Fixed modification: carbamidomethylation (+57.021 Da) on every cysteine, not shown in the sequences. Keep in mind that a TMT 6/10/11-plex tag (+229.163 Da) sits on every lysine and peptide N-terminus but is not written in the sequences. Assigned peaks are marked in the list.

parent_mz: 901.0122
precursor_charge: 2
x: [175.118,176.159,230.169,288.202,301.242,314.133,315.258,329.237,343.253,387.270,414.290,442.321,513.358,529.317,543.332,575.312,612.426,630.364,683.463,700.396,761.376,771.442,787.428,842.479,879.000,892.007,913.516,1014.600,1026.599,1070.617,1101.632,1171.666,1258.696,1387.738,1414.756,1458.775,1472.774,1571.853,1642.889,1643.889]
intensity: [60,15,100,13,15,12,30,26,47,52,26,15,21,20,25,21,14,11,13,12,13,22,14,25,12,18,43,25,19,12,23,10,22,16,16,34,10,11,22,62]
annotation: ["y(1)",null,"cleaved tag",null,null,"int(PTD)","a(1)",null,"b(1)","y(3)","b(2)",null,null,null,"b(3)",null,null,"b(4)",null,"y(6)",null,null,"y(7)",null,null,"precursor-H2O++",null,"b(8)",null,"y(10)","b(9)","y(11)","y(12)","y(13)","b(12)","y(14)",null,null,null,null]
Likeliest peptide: LAESTGLLSPTDIVR
Estimated probability: 0.90
Alternative assignments: nothing close
Modifications: only the fixed ones
Molecular formula: C76[13C]4H138N19[15N]O26
Calculated mass: 1800.0196 Da
Precursor mass error: -5.4 ppm
Intensity explained: 58%
Bond coverage: 9 of 14
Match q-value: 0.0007

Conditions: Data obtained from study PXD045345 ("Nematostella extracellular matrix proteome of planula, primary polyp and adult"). Source species: Nematostella vectensis. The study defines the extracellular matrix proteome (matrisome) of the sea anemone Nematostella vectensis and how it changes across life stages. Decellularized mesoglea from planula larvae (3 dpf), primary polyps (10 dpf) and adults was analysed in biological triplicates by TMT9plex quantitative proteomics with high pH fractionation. The sample: material: decellularized mesoglea (extracellular matrix). Proteins were cut into peptides with trypsin. MS/MS acquired on Q Exactive.